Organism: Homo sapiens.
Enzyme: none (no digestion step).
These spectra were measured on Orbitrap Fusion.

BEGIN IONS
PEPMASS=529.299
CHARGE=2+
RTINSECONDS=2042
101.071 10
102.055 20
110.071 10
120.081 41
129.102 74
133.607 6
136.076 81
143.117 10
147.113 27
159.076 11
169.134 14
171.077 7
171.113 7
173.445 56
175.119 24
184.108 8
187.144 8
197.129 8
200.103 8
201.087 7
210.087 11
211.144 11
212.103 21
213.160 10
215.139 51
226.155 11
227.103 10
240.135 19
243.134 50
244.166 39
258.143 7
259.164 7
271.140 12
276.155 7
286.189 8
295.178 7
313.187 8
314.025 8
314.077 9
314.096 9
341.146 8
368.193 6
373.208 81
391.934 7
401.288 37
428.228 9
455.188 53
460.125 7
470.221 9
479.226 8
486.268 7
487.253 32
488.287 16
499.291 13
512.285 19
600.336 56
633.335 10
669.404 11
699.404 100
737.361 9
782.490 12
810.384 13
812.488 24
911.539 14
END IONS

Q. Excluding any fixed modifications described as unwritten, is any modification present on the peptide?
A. No, none to report.

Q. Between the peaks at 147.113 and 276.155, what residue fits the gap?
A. The residue mass of glutamate (E) is 129.043, which matches the gap of 129.042.

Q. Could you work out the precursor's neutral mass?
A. Using (m/z − 1.00728) × 2, the mass is 1056.583 Da.

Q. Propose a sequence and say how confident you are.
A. GSTIVINPEK
Est. probability: 90%

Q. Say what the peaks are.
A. 102.055 E immonium, 129.102 y1-H2O, 147.113 y1, 258.143 y2-H2O, 276.155 y2, 341.146 internal-NPE, 373.208 y3, 470.221 y4-NH3, 487.253 y4, 600.336 y5, 699.404 y6, 812.488 y7

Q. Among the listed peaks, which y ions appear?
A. y1, y2, y3, y4, y5, y6 and y7.